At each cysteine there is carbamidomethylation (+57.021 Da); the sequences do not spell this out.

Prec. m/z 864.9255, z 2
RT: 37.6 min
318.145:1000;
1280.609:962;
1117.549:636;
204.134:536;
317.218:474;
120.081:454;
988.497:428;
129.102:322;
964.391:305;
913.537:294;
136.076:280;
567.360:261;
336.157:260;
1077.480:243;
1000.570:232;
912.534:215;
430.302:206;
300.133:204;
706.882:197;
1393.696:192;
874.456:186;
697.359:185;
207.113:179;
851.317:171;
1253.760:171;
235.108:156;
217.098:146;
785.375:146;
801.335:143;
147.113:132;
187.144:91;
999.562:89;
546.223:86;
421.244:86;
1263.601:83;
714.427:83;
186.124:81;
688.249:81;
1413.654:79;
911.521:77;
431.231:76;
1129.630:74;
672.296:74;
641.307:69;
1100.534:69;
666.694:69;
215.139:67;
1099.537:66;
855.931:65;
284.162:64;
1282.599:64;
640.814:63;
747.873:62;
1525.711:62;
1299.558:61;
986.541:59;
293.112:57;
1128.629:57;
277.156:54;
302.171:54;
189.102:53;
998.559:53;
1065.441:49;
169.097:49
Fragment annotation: [(147.113, "y1"), (204.134, "y2"), (317.218, "y3"), (430.302, "y4"), (567.360, "y5"), (714.427, "y6"), (874.456, "y7"), (988.497, "y8"), (1117.549, "y9"), (1280.609, "y10"), (640.814, "y10++"), (1393.696, "y11"), (697.359, "y11++"), (747.873, "y12++"), (235.108, "b2"), (336.157, "b3"), (1299.558, "b10"), (1525.711, "b12"), (129.102, "y1-H2O"), (186.124, "y2-H2O"), (1099.537, "y9-H2O"), (1100.534, "y9-NH3"), (1263.601, "y10-NH3"), (217.098, "b2-H2O"), (318.145, "b3-H2O"), (431.231, "b4-H2O"), (207.113, "a2"), (855.931, "parent-H2O++"), (187.144, "internal TL-CO"), (215.139, "internal TL"), (277.156, "internal LY"), (284.162, "internal STL-H2O"), (293.112, "internal YE"), (302.171, "internal STL"), (120.081, "imm. F"), (136.076, "imm. Y")]
Suggested sequence: FSTLYENCFHILGK
Confidence in the match: 0.99
Runners-up: none found
Modified residues: only the fixed ones; Molecular formula: C80H117N19O22S; Calculated mass: 1727.8341 Da; Precursor mass error: +1.3 ppm; Intensity explained: 70%; Observed mass: 1727.836 Da; Order not shown by the fragments: F1-S2

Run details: The sample was obtained from Homo sapiens. Sample details: run type: fraction series; strain: MHCC97H; material: cells; health: hepatocellular carcinoma; method: Q Exactive, data-dependent LC-MS/MS; fraction: fraction 15. Fragmentation method: HCD.